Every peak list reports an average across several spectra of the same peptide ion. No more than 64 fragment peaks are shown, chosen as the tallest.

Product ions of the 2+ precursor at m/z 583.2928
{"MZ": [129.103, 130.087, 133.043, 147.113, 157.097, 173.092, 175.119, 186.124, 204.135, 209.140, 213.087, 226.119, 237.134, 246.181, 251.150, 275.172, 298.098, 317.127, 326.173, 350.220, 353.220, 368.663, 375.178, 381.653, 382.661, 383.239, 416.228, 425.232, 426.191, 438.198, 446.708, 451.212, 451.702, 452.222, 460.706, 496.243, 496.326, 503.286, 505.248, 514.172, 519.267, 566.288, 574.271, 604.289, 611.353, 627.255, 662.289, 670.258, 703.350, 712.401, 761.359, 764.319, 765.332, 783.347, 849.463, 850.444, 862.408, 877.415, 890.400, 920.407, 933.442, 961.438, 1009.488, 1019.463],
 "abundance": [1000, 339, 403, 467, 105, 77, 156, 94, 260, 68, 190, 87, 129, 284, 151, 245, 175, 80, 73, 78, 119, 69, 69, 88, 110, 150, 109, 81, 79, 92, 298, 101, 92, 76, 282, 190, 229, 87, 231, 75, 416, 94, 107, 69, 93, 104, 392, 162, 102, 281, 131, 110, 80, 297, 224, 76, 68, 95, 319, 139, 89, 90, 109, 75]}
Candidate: GVC[+57.0215]HTDLHVK - 99%
PTMs: carbamidomethylation on C3
Backbone bonds with an ion: 8 of 9
Protein's organism: Escherichia coli
Stretches of unproven order: G1-V2
Peak labels:
129.103 a2
147.113 y1
133.043 immonium C(cam)
130.087 y1-NH3
783.347 b7
246.181 y2
460.706 b8++
712.401 y6
505.248 y8++
496.326 y4
849.463 y7
496.243 y8-H2O++
298.098 int C[+57.0215]H
670.258 b6
251.150 int LH
383.239 y3
920.407 b8
237.134 int HV
1009.488 y8
416.228 y7-H2O++
157.097 b2
611.353 y5
451.702 b8-H2O++
425.232 y7++
317.127 b3
765.332 b7-H2O
350.220 int LHV
514.172 int C[+57.0215]HTD
1019.463 b9
209.140 int HV-CO

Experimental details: The sample was obtained from Escherichia coli. The technique used to fragment the peptides was HCD.